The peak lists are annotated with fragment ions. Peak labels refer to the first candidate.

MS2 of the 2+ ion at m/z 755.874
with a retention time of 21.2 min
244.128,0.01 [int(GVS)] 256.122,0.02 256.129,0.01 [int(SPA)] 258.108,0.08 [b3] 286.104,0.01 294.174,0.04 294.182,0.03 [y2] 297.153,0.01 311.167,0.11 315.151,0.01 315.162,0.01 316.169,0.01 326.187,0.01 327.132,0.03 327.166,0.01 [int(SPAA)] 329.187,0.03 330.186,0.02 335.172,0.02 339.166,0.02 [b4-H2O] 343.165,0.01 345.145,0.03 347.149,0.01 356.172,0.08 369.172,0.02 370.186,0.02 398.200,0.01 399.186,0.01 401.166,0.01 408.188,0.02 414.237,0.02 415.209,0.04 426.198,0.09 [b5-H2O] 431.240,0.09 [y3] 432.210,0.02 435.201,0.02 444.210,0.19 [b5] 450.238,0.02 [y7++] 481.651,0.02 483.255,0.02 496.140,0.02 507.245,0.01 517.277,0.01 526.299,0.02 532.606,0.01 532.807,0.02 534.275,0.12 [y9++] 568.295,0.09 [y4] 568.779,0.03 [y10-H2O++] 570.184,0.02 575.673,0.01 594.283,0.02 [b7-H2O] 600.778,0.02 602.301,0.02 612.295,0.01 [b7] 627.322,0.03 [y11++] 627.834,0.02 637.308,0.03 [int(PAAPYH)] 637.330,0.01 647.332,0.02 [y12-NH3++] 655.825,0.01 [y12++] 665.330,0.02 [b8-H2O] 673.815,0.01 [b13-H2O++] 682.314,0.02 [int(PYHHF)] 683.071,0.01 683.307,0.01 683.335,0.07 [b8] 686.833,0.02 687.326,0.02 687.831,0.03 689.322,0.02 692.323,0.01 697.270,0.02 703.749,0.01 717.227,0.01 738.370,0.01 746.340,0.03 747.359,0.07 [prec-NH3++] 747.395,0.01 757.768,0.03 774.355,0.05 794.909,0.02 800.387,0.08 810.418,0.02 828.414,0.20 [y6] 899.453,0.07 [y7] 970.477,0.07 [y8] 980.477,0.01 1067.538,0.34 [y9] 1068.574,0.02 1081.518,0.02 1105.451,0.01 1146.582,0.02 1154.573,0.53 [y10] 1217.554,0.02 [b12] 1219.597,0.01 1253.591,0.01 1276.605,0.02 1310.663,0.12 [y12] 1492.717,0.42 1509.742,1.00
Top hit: EAGVSPAAPYHHFK (near certain)
PTMs: none
Calculated monoisotopic mass: 1509.7365 Da
Explained intensity: 46%
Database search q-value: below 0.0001
Organism: Caulobacter vibrioides
Observed mass: 1509.733 Da
Order not fixed by the main ion series: E1-A2, P9-Y10, F13-K14

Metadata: Sample species: Caulobacter vibrioides NA1000. Sample details: strain: NA1000; material: whole cells. The proteins underwent trypsin digestion. Analysis was carried out on timsTOF Pro.